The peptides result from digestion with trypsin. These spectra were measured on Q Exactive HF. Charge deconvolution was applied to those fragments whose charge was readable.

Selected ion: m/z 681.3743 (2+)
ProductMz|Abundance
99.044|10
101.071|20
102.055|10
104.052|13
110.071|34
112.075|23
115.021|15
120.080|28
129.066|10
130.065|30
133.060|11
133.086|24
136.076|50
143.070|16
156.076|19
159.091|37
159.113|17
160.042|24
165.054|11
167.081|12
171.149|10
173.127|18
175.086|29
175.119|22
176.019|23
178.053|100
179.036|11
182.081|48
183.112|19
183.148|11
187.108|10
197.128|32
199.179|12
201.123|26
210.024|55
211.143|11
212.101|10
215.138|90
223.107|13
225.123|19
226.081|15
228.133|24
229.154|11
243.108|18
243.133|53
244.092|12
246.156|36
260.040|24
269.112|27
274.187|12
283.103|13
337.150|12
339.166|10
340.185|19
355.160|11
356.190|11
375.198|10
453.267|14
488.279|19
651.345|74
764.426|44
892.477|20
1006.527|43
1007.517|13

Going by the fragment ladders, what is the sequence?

The precursor, m/z 681.3743 with charge state 2+, has neutral mass 1360.734 Da.

From a start of water plus a proton (19.018), the y ions read from the C-terminal end:
y1 175.119: +156.101 = R
y2 246.156: +71.037 = A
y3 375.198: +129.042 = E
y4 488.279: +113.081 = L/I
y5 651.345: +163.066 = Y
y6 764.426: +113.081 = L/I
y7 892.477: +128.051 = Q
y8 1006.527: +114.050 = N
From the end of the y ladder to the whole peptide (MH+): 355.21 = a gap of unknown composition

Sequence with mass gaps: [355.21 Da]NQLYLEAR. Mass does not tell L from I, so L stands for either.

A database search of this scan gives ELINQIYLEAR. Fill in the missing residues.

ELI accounts for the 355.21 gap (calc. 355.211).
The whole peptide comes to 1360.735 Da, against 1360.734 measured.

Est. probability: 99%
Explained peaks:
y1	175.119
y2	246.156
y3	375.198
y4	488.279
y5	651.345
y6	764.426
y7	892.477
y8	1006.527
b2	243.133
b2-H2O	225.123
a1	102.055
a2	215.138
int INQ	356.190
imm(Q)	101.071
imm(Y)	136.076